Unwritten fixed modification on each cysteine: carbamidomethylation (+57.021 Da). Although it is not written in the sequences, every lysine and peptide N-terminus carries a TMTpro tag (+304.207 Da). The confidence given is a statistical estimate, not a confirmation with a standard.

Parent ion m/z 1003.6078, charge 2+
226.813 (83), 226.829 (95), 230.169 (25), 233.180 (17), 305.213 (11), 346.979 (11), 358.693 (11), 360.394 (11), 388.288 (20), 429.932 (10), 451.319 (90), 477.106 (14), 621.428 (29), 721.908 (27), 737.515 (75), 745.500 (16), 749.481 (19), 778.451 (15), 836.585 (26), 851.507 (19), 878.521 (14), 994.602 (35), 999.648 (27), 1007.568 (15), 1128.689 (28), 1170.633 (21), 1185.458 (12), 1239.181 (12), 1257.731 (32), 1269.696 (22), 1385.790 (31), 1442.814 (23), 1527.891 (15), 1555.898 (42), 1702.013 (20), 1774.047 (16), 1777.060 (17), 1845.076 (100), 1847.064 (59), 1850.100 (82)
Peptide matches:
1. KVYEEQGIK: 99%
Molecular formula: C73[13C]21H155N15[15N]6O25 | Calculated mass: 2005.2030 Da | Precursor error: -1.0 ppm | Explained intensity: 48% | Backbone bonds with an ion: 8 of 8 | Protein match: fructose-bisphosphate aldolase (fba, Q6MKP8) | Protein positions: 219-227 | Organism: Bdellovibrio bacteriovorus | Measured neutral mass: 2005.201 Da | Order not shown by the fragments: none
Marked peaks: y1 (451.32); y3 (621.43); y4 (749.48); y5 (878.52); y6 (1007.57); y7 (1170.63); y8 (1269.70); b1 (737.52); b2 (836.59); b3 (999.65); b4 (1128.69); b5 (1257.73); b6 (1385.79); b7 (1442.81); b7++ (721.91); b8 (1555.90); b8++ (778.45); a8 (1527.89); precursor-H2O++ (994.60); cleaved tag (305.21)

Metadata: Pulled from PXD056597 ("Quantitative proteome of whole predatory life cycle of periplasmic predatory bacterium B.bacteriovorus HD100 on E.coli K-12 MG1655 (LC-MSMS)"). Material from Bdellovibrio bacteriovorus HD100 was analysed. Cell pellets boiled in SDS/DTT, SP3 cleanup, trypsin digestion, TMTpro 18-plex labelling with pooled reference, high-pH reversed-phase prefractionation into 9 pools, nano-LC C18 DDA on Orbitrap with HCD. The peptides come from proteins digested with trypsin. Measured on Orbitrap Fusion Lumos.